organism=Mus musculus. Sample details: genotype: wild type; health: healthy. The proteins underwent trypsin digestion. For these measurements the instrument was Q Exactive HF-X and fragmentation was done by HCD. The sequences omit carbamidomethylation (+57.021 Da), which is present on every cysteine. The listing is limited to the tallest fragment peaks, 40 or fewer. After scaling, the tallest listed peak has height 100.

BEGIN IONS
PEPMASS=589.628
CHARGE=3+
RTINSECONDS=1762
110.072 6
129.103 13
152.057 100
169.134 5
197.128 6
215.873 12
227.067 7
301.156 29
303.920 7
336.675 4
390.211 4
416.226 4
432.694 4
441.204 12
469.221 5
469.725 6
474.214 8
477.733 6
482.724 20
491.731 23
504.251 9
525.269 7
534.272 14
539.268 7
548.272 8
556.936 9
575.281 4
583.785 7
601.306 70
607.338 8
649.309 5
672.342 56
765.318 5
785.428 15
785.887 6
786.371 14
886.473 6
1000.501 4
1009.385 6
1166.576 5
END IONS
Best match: KNNIHCNTIAPNAGSR
Match probability: 0.99
Could also be: none in contention
Chemical formula: C71H119N27O24S
Calculated mass: 1765.8642 Da
Backbone bonds with an ion: 8 of 15
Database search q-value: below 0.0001
Protein match: Peroxisomal multifunctional enzyme type 2 (Hsd17b4, P51660)
Protein positions: 184-199
Measured neutral mass: 1765.862 Da
Residues the ladder does not order: K1-I4, C6-N7, A13-R16
Peak labels: y4 390.211, y5 504.251, y6 601.306, y6²⁺ 301.156, y7 672.342, y7²⁺ 336.675, y8 785.428, y9 886.473, y12²⁺ 649.309, b5 607.338, b7²⁺ 441.204, b8²⁺ 491.731, b9²⁺ 548.272, b10 1166.576, b10²⁺ 583.785, b7-NH3²⁺ 432.694, b8-H2O²⁺ 482.724, b9-H2O²⁺ 539.268, b10-NH3²⁺ 575.281, H immonium 110.072